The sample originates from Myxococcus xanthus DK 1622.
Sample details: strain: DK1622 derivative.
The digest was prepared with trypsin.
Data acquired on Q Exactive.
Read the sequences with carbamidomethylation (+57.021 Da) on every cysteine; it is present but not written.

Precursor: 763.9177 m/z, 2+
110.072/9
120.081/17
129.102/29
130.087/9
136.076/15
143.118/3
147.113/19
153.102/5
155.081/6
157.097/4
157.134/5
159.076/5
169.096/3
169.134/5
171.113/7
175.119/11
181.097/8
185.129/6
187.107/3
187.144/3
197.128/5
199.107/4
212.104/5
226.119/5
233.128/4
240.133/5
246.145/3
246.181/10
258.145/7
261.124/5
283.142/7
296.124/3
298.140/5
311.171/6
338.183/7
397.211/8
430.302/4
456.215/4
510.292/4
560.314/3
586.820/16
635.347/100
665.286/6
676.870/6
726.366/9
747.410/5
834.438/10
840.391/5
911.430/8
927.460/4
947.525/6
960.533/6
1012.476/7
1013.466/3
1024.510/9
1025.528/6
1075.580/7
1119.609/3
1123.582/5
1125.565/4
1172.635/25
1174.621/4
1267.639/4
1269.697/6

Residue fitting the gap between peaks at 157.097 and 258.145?
A difference of 101.048 is observed; it matches threonine (T), residue mass 101.048.

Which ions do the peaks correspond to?
y1 at 147.11, y2 at 246.18, y4 at 430.30, y7 at 747.41, y8 at 834.44, y9 at 947.53, y11 at 1075.58, y12 at 1172.64, y12++ at 586.82, y13 at 1269.70, y13++ at 635.35, b2 at 157.10, b3 at 258.15, y1-NH3 at 130.09, y14-H2O++ at 676.87, b3-H2O at 240.13, a2 at 129.10, internal PG at 155.08, internal AL-CO at 157.13, internal GT at 159.08, internal TP-CO at 171.11, internal TP-H2O at 181.10, internal AL at 185.13, internal TP at 199.11, internal PGA at 226.12

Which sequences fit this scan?
VGTPPGALSGMEALVK
Match confidence: 99%

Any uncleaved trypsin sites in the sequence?
None were missed.

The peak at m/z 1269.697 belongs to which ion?
The annotation at m/z 1269.697 is y13, which stands for the last 13 residues (PPGALSGMEALVK), charge 1+.